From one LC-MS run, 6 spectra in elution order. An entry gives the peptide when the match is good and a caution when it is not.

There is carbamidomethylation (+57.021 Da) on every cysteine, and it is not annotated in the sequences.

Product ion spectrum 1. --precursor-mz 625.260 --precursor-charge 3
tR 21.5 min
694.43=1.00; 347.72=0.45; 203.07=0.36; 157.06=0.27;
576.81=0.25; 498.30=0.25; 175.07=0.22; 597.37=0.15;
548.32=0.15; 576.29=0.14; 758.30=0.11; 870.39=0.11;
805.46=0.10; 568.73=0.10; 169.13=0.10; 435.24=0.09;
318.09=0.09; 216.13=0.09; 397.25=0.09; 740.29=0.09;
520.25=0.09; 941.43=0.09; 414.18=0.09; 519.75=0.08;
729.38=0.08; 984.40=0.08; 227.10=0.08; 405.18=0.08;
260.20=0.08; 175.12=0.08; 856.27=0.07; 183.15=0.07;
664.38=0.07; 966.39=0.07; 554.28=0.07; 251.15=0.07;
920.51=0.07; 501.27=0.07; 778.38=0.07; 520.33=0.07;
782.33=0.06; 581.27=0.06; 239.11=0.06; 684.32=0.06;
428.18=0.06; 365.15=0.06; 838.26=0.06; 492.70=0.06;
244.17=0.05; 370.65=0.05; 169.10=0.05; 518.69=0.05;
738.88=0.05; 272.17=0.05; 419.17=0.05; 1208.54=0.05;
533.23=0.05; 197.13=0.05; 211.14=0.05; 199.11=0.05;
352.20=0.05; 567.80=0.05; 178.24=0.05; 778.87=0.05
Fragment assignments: y2 260.20; y3 397.25; y4 498.30; y5 597.37; y6 694.43; y6++ 347.72; y8 920.51; b2 203.07; b3 318.09; b5 533.23; y7-H2O 805.46; b8-H3PO4 856.27; a2 175.07; int PV-CO 169.13; int PV 197.13; int PE-CO 199.11; int SK 216.13; int PE 227.10; int TH 239.11; int HL 251.15; int THL 352.20; int PVTH 435.24; int PVTHL 548.32
Call: SDDSKSS(ph)S(ph)PEPVTHLK, 30%; or SDDSKS(ph)SS(ph)PEPVTHLK, 30%; or SDDSKS(ph)S(ph)SPEPVTHLK, 15%; or SDDS(ph)KSSS(ph)PEPVTHLK, 15%
The fragments leave the site open.

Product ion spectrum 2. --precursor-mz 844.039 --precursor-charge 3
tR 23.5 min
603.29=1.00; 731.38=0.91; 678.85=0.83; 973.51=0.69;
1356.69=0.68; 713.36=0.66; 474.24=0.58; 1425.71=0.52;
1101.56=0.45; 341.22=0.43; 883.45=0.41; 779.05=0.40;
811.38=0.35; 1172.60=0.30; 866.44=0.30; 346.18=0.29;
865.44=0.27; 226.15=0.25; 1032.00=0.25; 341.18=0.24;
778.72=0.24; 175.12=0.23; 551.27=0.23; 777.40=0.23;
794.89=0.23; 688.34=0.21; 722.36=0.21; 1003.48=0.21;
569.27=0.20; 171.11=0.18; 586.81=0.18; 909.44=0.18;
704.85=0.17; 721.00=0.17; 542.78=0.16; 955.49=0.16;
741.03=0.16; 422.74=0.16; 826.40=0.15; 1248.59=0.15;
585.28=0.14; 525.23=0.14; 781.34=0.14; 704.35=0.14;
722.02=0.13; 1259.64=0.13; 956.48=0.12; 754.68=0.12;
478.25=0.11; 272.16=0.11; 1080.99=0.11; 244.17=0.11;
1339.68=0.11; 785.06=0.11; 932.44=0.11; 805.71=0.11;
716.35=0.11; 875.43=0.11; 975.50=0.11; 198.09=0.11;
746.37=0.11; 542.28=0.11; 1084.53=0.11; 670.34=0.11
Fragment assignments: y1 175.12; y3 346.18; y4 474.24; y5 603.29; y6 731.38; y7++ 422.74; y8 973.51; y9 1101.56; y10 1172.60; y10++ 586.81; y11 1259.64; y12 1356.69; y12++ 678.85; y14++ 826.40; y16++ 932.44; b2 171.11; b3 272.16; y5-H2O 585.28; y8-H2O 955.49; y8-NH3 956.48; y8-H2O++ 478.25; y9-NH3 1084.53; y9-H2O++ 542.28; y9-NH3++ 542.78; y12-NH3++ 670.34; y13-H3PO4 1425.71; y14-H3PO4++ 777.40; y16-H3PO4++ 883.45; y21-H3PO4++ 1080.99; b8-H3PO4 569.27; b10-H3PO4 781.34; b11-H3PO4 909.44; a3 244.17; parent-H3PO4+++ 811.38; int PDK 341.18
Call: LGTGGGGS(ph)PDKS(ph)PSAQELKEQGNR, 99%

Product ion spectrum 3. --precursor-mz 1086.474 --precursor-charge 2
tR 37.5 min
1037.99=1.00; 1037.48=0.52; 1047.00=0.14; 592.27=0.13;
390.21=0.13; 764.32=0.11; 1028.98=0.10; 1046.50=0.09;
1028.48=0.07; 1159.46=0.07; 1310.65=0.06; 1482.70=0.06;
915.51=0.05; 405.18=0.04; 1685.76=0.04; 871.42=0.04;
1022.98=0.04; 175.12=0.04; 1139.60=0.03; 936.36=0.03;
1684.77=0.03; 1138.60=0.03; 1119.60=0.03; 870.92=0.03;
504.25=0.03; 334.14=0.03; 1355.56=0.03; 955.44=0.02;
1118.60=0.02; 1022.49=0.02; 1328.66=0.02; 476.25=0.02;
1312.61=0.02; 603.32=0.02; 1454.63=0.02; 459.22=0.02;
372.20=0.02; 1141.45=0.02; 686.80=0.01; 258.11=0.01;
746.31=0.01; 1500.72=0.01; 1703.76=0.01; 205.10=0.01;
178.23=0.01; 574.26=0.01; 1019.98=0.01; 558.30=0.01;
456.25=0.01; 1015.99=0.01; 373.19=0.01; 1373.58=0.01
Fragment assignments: y1 175.12; y3 390.21; y5 592.27; y7 764.32; y9 936.36; b2 205.10; b3 334.14; b4 405.18; b5 504.25; b6 603.32; b9 915.51; y3-H2O 372.20; y3-NH3 373.19; y5-H2O 574.26; y7-H2O 746.31; y12-H3PO4 1159.46; y14-H3PO4++ 686.80; y18-H3PO4++ 870.92; b12-H3PO4 1138.60; b14-H3PO4 1310.65; b16-H3PO4 1482.70; b18-H3PO4 1684.77; a5 476.25; parent-H3PO4++ 1037.48; int GEA 258.11; y18-H3PO4++ isotope 871.42; parent-H3PO4++ isotope 1037.99; b12-H3PO4 isotope 1139.60; b18-H3PO4 isotope 1685.76
Call: FGEAVVVGRPGS(ph)GDGDSDQSR, 99%

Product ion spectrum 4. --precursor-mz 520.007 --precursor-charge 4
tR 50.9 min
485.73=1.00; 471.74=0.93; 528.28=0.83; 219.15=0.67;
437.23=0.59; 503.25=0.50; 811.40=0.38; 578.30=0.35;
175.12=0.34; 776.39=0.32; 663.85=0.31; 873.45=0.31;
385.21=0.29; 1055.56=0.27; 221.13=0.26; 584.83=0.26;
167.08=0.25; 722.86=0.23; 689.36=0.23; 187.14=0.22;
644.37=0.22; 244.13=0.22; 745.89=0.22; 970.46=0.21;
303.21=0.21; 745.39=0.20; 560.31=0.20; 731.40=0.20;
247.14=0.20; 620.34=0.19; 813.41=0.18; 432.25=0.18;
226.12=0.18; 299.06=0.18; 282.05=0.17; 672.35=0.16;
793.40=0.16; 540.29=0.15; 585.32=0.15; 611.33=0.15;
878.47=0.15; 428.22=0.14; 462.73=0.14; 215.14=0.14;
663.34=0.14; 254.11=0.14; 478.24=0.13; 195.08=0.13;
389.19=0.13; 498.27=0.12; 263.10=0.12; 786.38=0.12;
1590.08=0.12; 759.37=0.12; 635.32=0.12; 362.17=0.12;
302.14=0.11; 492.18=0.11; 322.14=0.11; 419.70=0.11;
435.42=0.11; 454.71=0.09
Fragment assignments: y1 175.12; y2 303.21; y3 432.25; y4 560.31; y5 689.36; y6 776.39; y7 873.45; y7++ 437.23; b2 247.14; b3 362.17; b7 811.40; y6-NH3 759.37; y7-H2O++ 428.22; y8-H3PO4++ 471.74; y9-H3PO4 1055.56; y9-H3PO4++ 528.28; y10-H3PO4++ 584.83; y11-H3PO4++ 620.34; y12-H3PO4++ 663.85; y13-H3PO4++ 745.39; b5-H2O 635.32; b7-H2O 793.40; a2 219.15; int DK 244.13; int YSA 322.14; y13-H3PO4++ isotope 745.89
Call: FVDKYSALLS(ph)PSEQEKR, 99%

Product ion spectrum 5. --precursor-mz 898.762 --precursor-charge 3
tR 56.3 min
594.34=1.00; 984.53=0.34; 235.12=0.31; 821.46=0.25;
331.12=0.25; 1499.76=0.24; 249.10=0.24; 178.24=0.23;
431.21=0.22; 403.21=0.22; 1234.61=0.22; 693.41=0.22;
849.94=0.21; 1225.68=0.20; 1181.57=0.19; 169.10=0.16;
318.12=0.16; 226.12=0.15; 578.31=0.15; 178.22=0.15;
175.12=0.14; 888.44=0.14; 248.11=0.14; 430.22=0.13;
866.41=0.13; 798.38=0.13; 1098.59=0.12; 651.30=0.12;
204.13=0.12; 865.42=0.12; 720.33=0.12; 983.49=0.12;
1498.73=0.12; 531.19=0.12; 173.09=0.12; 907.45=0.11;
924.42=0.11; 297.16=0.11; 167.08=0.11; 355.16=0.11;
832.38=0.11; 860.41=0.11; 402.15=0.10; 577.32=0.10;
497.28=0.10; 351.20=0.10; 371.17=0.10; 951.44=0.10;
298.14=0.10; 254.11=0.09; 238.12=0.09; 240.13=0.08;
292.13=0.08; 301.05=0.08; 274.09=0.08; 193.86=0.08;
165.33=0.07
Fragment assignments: y1 175.12; y4 497.28; y5 594.34; y6 693.41; y7 821.46; y8 984.53; y11 1225.68; b8 866.41; y5-NH3 577.32; y23-H3PO4++ 1234.61; b2-H2O 248.11; b2-NH3 249.10; b7-NH3 720.33; b17-H3PO4++ 888.44
Call: QHSLPSSEHLGT(ph)DGALYQVPPQPR, 65%; or QHS(ph)LPSSEHLGTDGALYQVPPQPR, 10%; or QHSLPS(ph)SEHLGTDGALYQVPPQPR, 5%; or QHSLPSS(ph)EHLGTDGALYQVPPQPR, 5%
The fragments leave the site open.

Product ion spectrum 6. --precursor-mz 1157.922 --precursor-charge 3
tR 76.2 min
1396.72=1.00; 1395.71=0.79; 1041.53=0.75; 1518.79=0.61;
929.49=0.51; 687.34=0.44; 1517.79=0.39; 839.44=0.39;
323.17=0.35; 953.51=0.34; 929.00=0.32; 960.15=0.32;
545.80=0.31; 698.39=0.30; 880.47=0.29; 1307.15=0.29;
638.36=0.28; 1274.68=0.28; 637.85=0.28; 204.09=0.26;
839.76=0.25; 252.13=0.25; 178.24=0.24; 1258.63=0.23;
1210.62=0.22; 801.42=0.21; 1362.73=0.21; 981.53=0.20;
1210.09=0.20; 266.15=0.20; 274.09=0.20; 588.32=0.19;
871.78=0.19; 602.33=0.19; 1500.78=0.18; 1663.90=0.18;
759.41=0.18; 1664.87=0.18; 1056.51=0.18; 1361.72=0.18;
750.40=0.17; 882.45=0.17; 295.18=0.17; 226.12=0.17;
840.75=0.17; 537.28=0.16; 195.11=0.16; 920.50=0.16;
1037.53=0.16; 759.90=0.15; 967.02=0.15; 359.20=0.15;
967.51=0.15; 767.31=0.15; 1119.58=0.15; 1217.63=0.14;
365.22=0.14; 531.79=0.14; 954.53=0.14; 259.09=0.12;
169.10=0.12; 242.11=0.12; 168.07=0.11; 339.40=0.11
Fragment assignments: y3 359.20; y5++ 252.13; y7 687.34; y11 1041.53; y15 1395.71; y19++ 880.47; y20++ 929.00; b6 698.39; b9 953.51; b10++ 545.80; b11++ 602.33; b12 1274.68; b12++ 637.85; b13 1361.72; y9-H2O 839.44; b10-NH3++ 537.28; b15-H3PO4 1517.79; int PPGL 365.22; b12++ isotope 638.36; y20++ isotope 929.49; b13 isotope 1362.73; y15 isotope 1396.72; b15-H3PO4 isotope 1518.79
Call: RLNNLSPASHLASSS(ph)PPPGLPSGLPSGLPSGSPSR, 70%; or RLNNLSPASHLASS(ph)SPPPGLPSGLPSGLPSGSPSR, 15%
The fragments leave the site open.

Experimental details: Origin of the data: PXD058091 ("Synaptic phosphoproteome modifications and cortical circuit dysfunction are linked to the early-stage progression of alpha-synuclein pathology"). Sample from Mus musculus. Digested with trypsin. Acquisition: HCD on Orbitrap Fusion Lumos.